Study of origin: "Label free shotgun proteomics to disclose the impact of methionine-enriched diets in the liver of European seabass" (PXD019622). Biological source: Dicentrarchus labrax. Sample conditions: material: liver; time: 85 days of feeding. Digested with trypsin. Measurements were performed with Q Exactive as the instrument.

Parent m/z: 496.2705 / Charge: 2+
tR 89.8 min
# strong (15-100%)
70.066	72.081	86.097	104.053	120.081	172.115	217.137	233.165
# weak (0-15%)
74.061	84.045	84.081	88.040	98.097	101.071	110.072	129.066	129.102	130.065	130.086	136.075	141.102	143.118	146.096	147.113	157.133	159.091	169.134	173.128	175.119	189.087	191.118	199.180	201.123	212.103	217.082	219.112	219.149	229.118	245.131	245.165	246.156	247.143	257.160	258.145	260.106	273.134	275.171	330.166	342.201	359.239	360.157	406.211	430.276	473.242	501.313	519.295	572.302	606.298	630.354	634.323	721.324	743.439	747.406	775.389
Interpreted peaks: y_1 at 147.113 | y_2 at 275.171 | y_3 at 406.211 | y_4 at 519.295 | y_5 at 634.323 | y_6 at 747.406 | b_2 at 245.131 | b_4 at 473.242 | y_1-H2O at 129.102 | y_1-NH3 at 130.086 | y_2-H2O at 257.160 | y_2-NH3 at 258.145 | a_2 at 217.137 | LD-CO internal at 201.123 | LD internal at 229.118 | MQ internal at 260.106 | ILD internal at 342.201 | DIM internal at 360.157 | immonium Q-NH3 at 84.045 | immonium K-NH3 at 84.081 | immonium L/I at 86.097 | immonium D at 88.040 | immonium Q at 101.071 | immonium M at 104.053
ID: MILDIMQK [very strong, 99%]
PTMs: none; Precursor error: +2.3 ppm; Matched intensity: 54%; Bonds covered: 6 of 7; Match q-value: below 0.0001; Source protein: Insulin-like growth factor 2 mRNA binding protein 2a (igf2bp2a, A0A8C4HY24); Position in protein: 262-269; Neutral mass: 990.526 Da; Stretches of unproven order: M1-I2